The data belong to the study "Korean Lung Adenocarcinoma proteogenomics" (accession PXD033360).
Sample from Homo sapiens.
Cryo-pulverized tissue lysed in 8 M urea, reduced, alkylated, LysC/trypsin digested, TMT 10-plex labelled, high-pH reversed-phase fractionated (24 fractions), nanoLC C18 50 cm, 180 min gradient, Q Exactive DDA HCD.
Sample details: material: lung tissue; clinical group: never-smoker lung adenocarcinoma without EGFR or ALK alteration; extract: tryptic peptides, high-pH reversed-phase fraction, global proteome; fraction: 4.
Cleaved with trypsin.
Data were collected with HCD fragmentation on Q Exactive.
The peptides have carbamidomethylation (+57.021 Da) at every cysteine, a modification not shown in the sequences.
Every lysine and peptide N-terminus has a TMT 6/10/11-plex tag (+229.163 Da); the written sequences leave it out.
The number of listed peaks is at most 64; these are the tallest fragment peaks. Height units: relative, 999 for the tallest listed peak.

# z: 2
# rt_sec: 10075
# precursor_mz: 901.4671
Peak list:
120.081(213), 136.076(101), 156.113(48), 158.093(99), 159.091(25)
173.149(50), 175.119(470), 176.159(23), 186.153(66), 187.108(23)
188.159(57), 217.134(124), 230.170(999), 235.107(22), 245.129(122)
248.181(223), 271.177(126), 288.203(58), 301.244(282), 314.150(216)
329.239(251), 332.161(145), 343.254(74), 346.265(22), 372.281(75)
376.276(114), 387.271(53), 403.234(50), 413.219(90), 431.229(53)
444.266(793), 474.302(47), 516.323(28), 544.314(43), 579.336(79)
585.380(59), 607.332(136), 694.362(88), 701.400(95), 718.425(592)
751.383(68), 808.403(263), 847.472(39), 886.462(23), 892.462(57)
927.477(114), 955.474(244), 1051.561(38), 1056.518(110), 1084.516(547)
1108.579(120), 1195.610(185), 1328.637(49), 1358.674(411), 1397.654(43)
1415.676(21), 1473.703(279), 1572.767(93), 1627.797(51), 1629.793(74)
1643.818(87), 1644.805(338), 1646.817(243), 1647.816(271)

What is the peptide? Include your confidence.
{"VDYSGGFEPFSVLR": 0.99}

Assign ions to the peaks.
whole tag	230.170
b2	444.266
y6	718.425
b8	1084.516
y1	175.119
y12	1358.674
a1	301.244
y13	1473.703
b6	808.403
b1	329.239
b7	955.474
int PFS-H2O	314.150
imm(F)	120.081
y11	1195.610
int PFS	332.161
b3	607.332
y2-NH3	271.177
int PF-CO	217.134
int PF	245.129
y10	1108.579
a7	927.477
a8	1056.518
imm(Y)	136.076
y1-NH3	158.093
y6-NH3	701.400
b4	694.362
a3	579.336
b5	751.383
y2	288.203
precursor-H2O++	892.462
y3	387.271
int PFSV	431.229
b10	1328.637
y4	474.302
int PFSVL	544.314
b11-H2O	1397.654
y7	847.472
y9	1051.561
int SV	187.108
int FS	235.107
b11	1415.676

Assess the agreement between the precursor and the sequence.
The theoretical m/z is 901.4697, which gives an error of -2.9 ppm.

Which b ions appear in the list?
b1, b2, b3, b4, b5, b6, b7, b8, b10 and b11.

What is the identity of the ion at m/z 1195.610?
m/z 1195.610 is labelled y11, which refers to the last 11 residues (SGGFEPFSVLR), charge 1+.